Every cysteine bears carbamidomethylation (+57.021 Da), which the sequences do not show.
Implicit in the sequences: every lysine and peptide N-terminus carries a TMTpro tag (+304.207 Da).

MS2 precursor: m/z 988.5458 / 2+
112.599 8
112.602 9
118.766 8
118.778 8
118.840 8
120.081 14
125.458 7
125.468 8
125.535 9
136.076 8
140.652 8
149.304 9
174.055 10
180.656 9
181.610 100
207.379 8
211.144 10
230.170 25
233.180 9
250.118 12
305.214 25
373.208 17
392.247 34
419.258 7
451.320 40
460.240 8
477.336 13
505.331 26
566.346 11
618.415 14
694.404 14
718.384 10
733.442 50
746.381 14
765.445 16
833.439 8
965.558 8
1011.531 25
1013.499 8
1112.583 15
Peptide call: SLLDYDTVAGADK
Chance of being right: 0.99
Mods: only the fixed ones
Chemical formula: C75[13C]14H144N16[15N]4O29
Mass error: +0.6 ppm
Cleavages seen: 10 of 12
Taxon: Homo sapiens
Residues whose order the peaks leave open: Y5-D6, G10-A11
Fragment ions: 733.442 (b4); 451.320 (y1); 392.247 (b1); 505.331 (b2); 1011.531 (b6); 305.214 (tag ion); 765.445 (y5); 1112.583 (b7); 694.404 (y4); 618.415 (b3); 477.336 (a2); 566.346 (y2); 965.558 (y7); 136.076 (immonium Y)

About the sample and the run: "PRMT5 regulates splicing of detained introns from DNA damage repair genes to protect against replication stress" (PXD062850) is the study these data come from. In terms of species, the sample is from Homo sapiens. The protein sample was treated with trypsin for digestion. Instrument and fragmentation method: Orbitrap Eclipse, HCD.